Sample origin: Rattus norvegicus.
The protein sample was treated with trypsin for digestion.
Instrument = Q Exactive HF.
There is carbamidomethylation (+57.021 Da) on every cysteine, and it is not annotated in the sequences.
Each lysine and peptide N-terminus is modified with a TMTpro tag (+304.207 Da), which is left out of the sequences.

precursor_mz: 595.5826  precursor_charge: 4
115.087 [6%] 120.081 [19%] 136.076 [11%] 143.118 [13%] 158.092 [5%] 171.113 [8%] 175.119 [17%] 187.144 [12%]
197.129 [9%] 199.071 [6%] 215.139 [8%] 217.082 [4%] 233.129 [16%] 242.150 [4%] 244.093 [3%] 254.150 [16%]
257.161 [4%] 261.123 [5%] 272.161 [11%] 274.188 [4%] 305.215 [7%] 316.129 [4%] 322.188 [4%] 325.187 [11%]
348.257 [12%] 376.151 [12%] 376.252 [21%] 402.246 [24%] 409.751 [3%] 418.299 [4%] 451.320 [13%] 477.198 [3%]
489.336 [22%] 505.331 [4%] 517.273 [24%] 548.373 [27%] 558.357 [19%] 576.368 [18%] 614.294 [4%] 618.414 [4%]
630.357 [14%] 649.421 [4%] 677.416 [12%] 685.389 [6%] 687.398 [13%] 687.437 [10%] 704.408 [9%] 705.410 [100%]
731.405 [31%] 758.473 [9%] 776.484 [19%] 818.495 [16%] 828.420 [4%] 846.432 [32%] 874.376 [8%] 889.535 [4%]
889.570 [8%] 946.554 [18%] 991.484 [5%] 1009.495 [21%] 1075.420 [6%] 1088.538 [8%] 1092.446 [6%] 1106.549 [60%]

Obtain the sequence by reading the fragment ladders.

From precursor m/z 595.5826 and charge 4+, the neutral mass comes to 2378.301 Da.

y series, read from the C-terminus, beginning at water plus a proton (19.018):
y1 175.119: +156.101 = R
y2 274.188: +99.069 = V
y3 402.246: +128.058 = Q
y4 517.273: +115.027 = D
y5 630.357: +113.084 = L/I
y6 731.405: +101.048 = T
y7 846.432: +115.027 = D
y8 1009.495: +163.063 = Y
y9 1106.549: +97.054 = P
From the last y ion up to MH+: 1272.76 = an open gap

b series, N-terminal residue first, counted from a proton (1.007):
b1 376.252: +375.245 = A with the terminal +304.21
b2 489.336: +113.084 = L/I
b3 576.368: +87.032 = S
b4 705.410: +129.042 = E
b5 818.495: +113.085 = L/I
b6 889.535: +71.040 = A
b7 946.554: +57.019 = G

The complement of y 1106.549 lies 327.21 from b 946.554: an open gap

That gives ALSELAG{327.21}PYDTLDQVR; these steps do not settle the rest. Leu and Ile weigh the same, so both are written L.

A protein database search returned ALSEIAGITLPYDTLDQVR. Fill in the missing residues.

327.21 Da is ITL, whose residues add up to 327.216.
Peptide mass: 2378.302 Da (calculated).

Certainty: 99%
Matched peaks: 705.41: b4; 1106.55: y9; 846.43: y7; 731.41: y6; 548.37: a3; 402.25: y3; 517.27: y4; 489.34: b2; 376.25: b1; 1009.50: y8; 558.36: b3-H2O; 576.37: b3; 946.55: b7; 175.12: y1; 254.15: int. GIT-H2O; 818.50: b5; 233.13: int. PY-CO; 630.36: y5; 687.40: b4-H2O; 143.12: int. GI-CO; 376.15: int. PYD; 677.42: a4; 187.14: int. IT-CO; 348.26: a1; 136.08: imm. Y; 272.16: int. GIT; 197.13: int. IT-H2O; 1088.54: y9-H2O; 215.14: int. IT; 171.11: int. GI; 305.22: whole tag; 199.07: int. SE-H2O; 261.12: int. PY; 991.48: y8-H2O; 158.09: y1-NH3; 889.54: b6; 242.15: int. IAG; 828.42: y7-H2O; 274.19: y2; 217.08: int. SE; 257.16: y2-NH3; 244.09: int. DQ; 477.20: int. PYDT